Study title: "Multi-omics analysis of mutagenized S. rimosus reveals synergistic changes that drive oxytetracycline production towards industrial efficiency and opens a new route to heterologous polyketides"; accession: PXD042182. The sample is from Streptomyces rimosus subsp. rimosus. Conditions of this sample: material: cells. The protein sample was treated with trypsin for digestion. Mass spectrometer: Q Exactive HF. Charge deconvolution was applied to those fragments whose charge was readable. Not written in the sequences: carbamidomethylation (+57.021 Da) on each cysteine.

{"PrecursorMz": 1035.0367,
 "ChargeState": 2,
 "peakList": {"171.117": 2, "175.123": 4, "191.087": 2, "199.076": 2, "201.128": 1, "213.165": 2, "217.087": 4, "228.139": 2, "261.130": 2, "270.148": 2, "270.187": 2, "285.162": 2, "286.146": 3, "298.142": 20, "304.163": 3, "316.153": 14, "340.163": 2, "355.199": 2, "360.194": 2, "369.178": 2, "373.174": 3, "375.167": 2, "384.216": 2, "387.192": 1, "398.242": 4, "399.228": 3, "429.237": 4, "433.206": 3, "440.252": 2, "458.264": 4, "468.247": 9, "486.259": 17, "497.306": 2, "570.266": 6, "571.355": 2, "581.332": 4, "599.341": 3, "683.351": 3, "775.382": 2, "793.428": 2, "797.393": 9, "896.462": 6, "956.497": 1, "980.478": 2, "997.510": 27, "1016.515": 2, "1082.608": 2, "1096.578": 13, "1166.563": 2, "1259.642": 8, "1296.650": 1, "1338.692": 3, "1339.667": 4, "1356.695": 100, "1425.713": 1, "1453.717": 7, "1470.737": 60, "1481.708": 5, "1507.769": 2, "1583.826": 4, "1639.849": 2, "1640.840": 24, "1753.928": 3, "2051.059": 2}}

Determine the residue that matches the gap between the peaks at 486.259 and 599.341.
That is a gap of 113.082, so it matches leucine or isoleucine (L/I) (residue mass 113.084).

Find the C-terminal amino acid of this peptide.
Residue: arginine (R).

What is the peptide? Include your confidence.
DTVLGINPYVTVNLHEER
Probability correct: 0.99

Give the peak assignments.
298.142 is b3-H2O; 304.163 is y2; 316.153 is b3; 360.194 is int(PYV); 375.167 is int(NPY); 398.242 is int(LGIN); 429.237 is b4; 433.206 is y3; 458.264 is a5; 468.247 is b5-H2O; 486.259 is b5; 570.266 is y4; 581.332 is b6-H2O; 599.341 is b6; 683.351 is y5; 797.393 is y6; 896.462 is y7; 980.478 is y8-NH3; 997.510 is y8; 1096.578 is y9; 1259.642 is y10; 1338.692 is y11-H2O; 1339.667 is y11-NH3; 1356.695 is y11; 1453.717 is y12-NH3; 1470.737 is y12; 1583.826 is y13; 1640.840 is y14; 1753.928 is y15

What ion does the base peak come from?
Peak at m/z 1356.695, assigned y11: the last 11 residues (PYVTVNLHEER), charge 1+.

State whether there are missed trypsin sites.
None present.

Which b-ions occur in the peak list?
b3, b4, b5 and b6.

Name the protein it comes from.
Adenylyltransferase/sulfurtransferase MoeZ (moeZ, A0ABY3Z0B4), residues 135 to 152.